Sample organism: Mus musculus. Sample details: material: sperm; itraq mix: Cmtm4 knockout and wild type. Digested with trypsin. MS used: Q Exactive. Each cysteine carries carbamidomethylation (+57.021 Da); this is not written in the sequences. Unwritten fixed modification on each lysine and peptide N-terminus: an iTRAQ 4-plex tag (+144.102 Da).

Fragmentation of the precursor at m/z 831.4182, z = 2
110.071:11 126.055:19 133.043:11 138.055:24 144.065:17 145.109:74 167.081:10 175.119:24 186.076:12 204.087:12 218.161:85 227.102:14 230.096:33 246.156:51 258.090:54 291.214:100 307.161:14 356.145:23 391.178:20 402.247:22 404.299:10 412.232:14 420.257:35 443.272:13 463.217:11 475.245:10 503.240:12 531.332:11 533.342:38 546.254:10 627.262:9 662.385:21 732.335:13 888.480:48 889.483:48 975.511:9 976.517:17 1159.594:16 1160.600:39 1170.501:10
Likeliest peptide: TPCPSSPEELEK
ID confidence: confident, 99%
Matched intensity: 70%
Cleavages seen: 8 of 11
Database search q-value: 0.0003
Species: Mus musculus
Peak assignments: 133.043: imm. C(cam) | 145.109: whole tag | 218.161: a(1) | 227.102: PE internal | 230.096: PC-CO internal | 246.156: b(1) | 258.090: PC internal | 291.214: y(1) | 356.145: PEE internal | 402.247: y(2)-H2O | 420.257: y(2) | 475.245: a(3) | 503.240: b(3) | 533.342: y(3) | 627.262: PSSPEE internal | 662.385: y(4) | 888.480: y(6) | 889.483: y(6)+i | 975.511: y(7) | 1159.594: y(9)